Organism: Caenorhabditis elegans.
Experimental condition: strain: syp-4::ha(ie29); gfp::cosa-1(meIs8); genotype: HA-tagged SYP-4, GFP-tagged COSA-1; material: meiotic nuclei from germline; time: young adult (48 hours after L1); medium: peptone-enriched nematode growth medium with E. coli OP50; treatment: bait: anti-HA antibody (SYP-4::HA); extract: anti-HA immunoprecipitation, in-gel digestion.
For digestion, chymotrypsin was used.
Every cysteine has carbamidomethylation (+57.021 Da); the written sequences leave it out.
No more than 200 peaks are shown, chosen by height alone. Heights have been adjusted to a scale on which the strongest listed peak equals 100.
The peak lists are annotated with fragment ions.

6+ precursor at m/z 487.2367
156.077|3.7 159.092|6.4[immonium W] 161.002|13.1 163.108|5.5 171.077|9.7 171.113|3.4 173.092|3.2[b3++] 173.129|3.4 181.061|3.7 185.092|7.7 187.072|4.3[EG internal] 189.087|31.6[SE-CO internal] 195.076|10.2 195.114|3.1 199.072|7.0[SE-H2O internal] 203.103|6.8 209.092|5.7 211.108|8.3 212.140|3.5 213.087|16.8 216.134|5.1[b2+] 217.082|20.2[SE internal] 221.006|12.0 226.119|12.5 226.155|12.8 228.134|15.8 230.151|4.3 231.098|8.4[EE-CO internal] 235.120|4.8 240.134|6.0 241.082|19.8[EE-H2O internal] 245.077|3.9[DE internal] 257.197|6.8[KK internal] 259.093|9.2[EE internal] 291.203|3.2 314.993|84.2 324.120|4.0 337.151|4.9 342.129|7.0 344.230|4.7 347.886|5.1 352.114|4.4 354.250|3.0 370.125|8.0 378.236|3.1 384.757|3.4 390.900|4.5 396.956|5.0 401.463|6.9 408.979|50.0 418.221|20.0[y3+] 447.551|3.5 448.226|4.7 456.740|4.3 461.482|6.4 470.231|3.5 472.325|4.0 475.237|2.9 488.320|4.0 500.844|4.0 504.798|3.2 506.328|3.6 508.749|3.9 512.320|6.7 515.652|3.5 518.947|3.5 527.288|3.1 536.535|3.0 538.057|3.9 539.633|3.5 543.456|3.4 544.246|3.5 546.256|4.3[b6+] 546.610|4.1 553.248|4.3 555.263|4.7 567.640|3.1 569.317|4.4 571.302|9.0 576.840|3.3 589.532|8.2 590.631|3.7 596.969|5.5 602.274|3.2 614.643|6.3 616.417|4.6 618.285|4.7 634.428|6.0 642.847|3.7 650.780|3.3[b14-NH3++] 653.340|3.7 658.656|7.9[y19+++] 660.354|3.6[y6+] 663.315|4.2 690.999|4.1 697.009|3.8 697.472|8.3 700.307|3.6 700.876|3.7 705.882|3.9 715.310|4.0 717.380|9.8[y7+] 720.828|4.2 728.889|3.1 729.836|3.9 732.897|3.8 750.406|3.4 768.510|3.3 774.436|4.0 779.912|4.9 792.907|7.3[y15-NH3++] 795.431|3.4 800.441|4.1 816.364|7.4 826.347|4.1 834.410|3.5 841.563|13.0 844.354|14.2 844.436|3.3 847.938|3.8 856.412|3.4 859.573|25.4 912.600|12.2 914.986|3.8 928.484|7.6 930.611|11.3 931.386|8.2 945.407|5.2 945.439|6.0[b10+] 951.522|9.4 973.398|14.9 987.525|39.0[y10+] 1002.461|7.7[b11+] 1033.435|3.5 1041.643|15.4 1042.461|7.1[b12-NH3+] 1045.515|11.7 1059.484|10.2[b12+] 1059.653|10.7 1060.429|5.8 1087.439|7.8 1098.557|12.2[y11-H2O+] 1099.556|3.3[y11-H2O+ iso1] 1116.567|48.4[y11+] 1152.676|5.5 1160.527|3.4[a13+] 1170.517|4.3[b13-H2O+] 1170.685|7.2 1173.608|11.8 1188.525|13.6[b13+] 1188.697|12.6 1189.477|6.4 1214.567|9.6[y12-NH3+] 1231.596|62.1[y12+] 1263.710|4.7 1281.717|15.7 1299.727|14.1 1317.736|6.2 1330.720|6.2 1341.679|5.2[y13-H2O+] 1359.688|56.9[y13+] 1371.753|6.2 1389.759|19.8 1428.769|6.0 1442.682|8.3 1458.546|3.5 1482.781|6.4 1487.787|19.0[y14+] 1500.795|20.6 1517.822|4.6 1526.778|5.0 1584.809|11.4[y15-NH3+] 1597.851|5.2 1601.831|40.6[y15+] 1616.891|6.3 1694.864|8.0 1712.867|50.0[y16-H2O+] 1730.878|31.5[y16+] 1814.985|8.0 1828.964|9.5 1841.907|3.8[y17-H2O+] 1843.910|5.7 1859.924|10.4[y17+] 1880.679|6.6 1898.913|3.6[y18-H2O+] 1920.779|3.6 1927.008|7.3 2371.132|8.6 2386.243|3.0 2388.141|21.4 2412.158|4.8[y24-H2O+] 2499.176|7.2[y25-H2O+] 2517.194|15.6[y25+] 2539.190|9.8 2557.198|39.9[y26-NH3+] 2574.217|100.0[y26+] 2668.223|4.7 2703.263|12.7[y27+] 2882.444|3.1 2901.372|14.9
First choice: KSEGSGREGGGGEENKKDEGGRGGGKGRW (confident)
Chemical formula: C116H188N44O45; Theoretical neutral mass: 2917.3775 Da; Explained intensity: 42%; Backbone bonds with an ion: 17 of 28; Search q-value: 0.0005; Protein's organism: Caenorhabditis elegans; Measured neutral mass: 2917.377 Da